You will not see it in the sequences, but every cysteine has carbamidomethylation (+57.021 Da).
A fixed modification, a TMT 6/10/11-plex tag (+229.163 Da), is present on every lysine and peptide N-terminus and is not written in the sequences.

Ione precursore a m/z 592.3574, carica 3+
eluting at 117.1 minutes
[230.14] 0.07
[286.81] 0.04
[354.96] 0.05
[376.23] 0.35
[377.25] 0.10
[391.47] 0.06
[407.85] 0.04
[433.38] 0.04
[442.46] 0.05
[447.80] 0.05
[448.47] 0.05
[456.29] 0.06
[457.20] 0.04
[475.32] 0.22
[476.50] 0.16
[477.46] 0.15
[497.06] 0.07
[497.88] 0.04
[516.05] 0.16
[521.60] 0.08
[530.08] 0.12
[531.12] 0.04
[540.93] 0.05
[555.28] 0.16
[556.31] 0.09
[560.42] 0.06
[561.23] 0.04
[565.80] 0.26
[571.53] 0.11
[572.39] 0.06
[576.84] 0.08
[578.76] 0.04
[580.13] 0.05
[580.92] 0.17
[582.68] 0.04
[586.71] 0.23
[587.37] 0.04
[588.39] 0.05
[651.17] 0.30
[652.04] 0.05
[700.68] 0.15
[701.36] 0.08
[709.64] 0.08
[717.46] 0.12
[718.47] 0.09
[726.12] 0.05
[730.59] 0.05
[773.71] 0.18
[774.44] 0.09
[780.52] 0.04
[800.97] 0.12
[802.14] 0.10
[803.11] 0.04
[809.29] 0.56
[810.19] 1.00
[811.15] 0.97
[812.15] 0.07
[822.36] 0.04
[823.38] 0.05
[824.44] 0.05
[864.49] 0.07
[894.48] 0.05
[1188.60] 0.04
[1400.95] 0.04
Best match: SVRPQNFELVK
Conf.: almost certain
Other candidates: nothing close
Mods: only the fixed ones | Elemental formula: C75[13C]8H137N19[15N]2O21 | Monoisotopic mass: 1774.0507 Da | Bond coverage: 6 of 10 | Measured neutral mass: 1774.050 Da
Annotation: 286.81 is b3 2+, 376.23 is y1, 377.25 is y1 13C, 456.29 is b6 2+, 475.32 is y2, 530.08 is b7 2+, 555.28 is b3-NH3, 586.71 is p-H2O 3+, 588.39 is y3, 651.17 is b9 2+, 700.68 is b10 2+, 717.46 is y4, 864.49 is y5, 894.48 is b6-NH3

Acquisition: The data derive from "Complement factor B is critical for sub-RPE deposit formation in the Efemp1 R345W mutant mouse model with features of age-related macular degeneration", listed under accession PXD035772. This one is from Mus musculus. enzyme=trypsin. Spectra were acquired by CID fragmentation; the instrument was Orbitrap Fusion Lumos. Expect fragment mass errors of up to 0.5 m/z.